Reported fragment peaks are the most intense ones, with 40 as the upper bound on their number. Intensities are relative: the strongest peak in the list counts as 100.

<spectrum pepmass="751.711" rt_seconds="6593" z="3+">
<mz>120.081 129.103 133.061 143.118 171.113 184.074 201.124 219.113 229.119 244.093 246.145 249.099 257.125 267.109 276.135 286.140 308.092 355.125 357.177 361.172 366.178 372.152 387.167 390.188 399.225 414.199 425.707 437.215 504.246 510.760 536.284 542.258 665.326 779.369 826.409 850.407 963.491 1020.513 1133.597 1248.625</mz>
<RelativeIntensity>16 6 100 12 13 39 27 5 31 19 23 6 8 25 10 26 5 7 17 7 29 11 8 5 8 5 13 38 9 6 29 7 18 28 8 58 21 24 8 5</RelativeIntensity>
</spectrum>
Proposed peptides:
1. [Acetyl]-SHVAVENALGLDQQFAGLDLN (confident)
Elemental formula: C98H153N27O34
Calculated monoisotopic mass: 2252.1073 Da
Source protein: ATP-dependent RNA helicase DDX3X (Ddx3x, Q62167)
Location: 2-22
Measured neutral mass: 2252.111 Da
Order not shown by the fragments: S1-H2, Q13-F15, A16-L18
Marked peaks: 133.061 (y1) | 246.145 (y2) | 361.172 (y3) | 267.109 (b2) | 366.178 (b3) | 437.215 (b4) | 219.113 (b4++) | 536.284 (b5) | 665.326 (b6) | 779.369 (b7) | 390.188 (b7++) | 850.407 (b8) | 425.707 (b8++) | 963.491 (b9) | 1020.513 (b10) | 510.760 (b10++) | 1133.597 (b11) | 1248.625 (b12) | 826.409 (b15++) | 229.119 (y2-NH3) | 249.099 (b2-H2O) | 143.118 (internal-VA-CO) | 171.113 (internal-VA) | 244.093 (internal-EN) | 257.125 (internal-QQ) | 276.135 (internal-QF) | 286.140 (internal-GLD) | 357.177 (internal-LDQ) | 372.152 (internal-DQQ) | 399.225 (internal-VAVE) | 414.199 (internal-AVEN) | 120.081 (immonium F)

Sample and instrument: The sample was taken from Mus musculus. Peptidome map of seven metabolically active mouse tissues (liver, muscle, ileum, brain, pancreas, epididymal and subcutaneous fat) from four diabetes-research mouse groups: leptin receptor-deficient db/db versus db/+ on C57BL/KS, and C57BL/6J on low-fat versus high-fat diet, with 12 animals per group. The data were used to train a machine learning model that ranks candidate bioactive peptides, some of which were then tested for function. Sample conditions: material: liver; strain: C57BL/KS; genotype: Lepr db/+; health: lean control; time: age 15 weeks. The peptides were analyzed without enzymatic digestion. The fragmentation method was HCD.